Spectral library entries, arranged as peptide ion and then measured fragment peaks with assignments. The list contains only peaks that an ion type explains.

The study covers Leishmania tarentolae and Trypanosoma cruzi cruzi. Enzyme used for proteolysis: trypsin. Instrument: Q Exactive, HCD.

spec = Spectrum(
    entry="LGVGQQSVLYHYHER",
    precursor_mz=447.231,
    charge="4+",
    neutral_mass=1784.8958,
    productMz=[129.1024, 136.0758, 143.1180, 157.0969, 157.1087, 159.1129, 171.1127, 175.1190, 186.0869, 187.1075, 273.1352, 299.2073, 300.1913, 301.1292, 304.1607, 327.2024, 371.1747, 414.2113, 438.2364, 441.2196, 452.7059, 455.2640, 509.2488, 558.7833, 602.2975, 604.2833, 741.3432, 904.4060, 1017.4873],
    RelativeIntensity=[81, 58, 25, 28, 12, 34, 25, 89, 24, 24, 23, 10, 10, 45, 17, 21, 62, 15, 12, 55, 31, 15, 51, 16, 18, 100, 76, 48, 25],
    ion=["int(GV-CO)", "immonium Y", "a2", "int(GV)", "y1-H2O", "int(SV-CO)", "b2", "y1", "int(GQ)", "int(SV)", "int(YH-CO)", "a4", "int(SVL)", "int(YH)", "y2", "b4", "y5²⁺", "int(LYH)", "b5-NH3", "y3", "y6²⁺", "b5", "y7²⁺", "y8²⁺", "y9²⁺", "y4", "y5", "y6", "y7"]
)
Estimated confidence: 0.99

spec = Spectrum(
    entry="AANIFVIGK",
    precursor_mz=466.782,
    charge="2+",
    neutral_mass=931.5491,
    productMz=[72.0815, 84.0814, 86.0969, 87.0557, 115.0868, 120.0809, 129.1022, 130.0864, 143.0816, 143.1180, 147.1128, 158.0929, 171.1132, 186.0877, 186.1237, 200.1392, 204.1340, 219.1492, 228.1360, 247.1447, 257.1247, 317.2189, 360.2270, 375.2040, 416.2865, 474.2715, 563.3569, 676.4427, 790.4850],
    RelativeIntensity=[64, 18, 100, 32, 68, 36, 19, 4, 44, 8, 12, 4, 9, 11, 6, 25, 37, 6, 7, 7, 16, 29, 8, 12, 13, 7, 32, 10, 8],
    ion=["immonium V", "immonium K-NH3", "immonium L/I", "immonium N", "a2", "immonium F", "y1-H2O", "y1-NH3", "b2", "int(IG-CO)", "y1", "int(AN-CO)", "int(IG)", "int(AN)", "y2-H2O", "int(NI-CO)", "y2", "int(FV-CO)", "int(NI)", "int(FV)", "b3", "y3", "int(IFV)", "int(NIF)", "y4", "int(NIFV)", "y5", "y6", "y7"]
)
Estimated confidence: 0.99

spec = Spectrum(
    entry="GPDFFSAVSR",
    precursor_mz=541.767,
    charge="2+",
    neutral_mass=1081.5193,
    productMz=[112.0873, 120.0812, 127.0869, 155.0817, 158.0924, 175.1192, 185.0918, 213.0874, 235.1080, 245.1240, 252.0988, 262.1502, 263.1014, 267.1490, 270.1086, 295.1440, 306.1467, 360.1555, 361.2199, 389.1826, 399.1681, 417.1794, 432.2572, 519.2896, 648.3487, 666.3577, 813.4260, 928.4526],
    RelativeIntensity=[4, 24, 89, 47, 4, 19, 4, 27, 8, 10, 9, 12, 2, 5, 100, 3, 3, 6, 9, 38, 3, 10, 21, 75, 4, 87, 42, 38],
    ion=["immonium R-NH3", "immonium F", "a2", "b2", "y1-NH3", "y1", "int(PD-CO)", "int(PD)", "int(FS)", "y2-NH3", "b3-H2O", "y2", "int(DF)", "int(FF-CO)", "b3", "int(FF)", "int(FSA)", "int(PDF)", "y3", "a4", "b4-H2O", "b4", "y4", "y5", "y6-H2O", "y6", "y7", "y8"]
)
Estimated confidence: 0.99

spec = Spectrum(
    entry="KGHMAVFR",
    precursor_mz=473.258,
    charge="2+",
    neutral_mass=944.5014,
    productMz=[72.0815, 84.0815, 101.1076, 110.0718, 112.0876, 120.0811, 129.1123, 158.0932, 175.1191, 305.1685, 323.1816, 326.1288, 380.6987, 421.2570, 492.2929, 623.3330, 760.3962, 817.4122],
    RelativeIntensity=[10, 100, 6, 46, 8, 33, 5, 4, 28, 11, 6, 6, 15, 7, 29, 41, 12, 16],
    ion=["immonium V", "immonium K-NH3", "a1", "immonium H", "immonium R-NH3", "immonium F", "immonium R", "y1-NH3", "y1", "b3-H2O", "b3", "int(GHM)", "y6²⁺", "y3", "y4", "y5", "y6", "y7"]
)
Estimated confidence: 0.99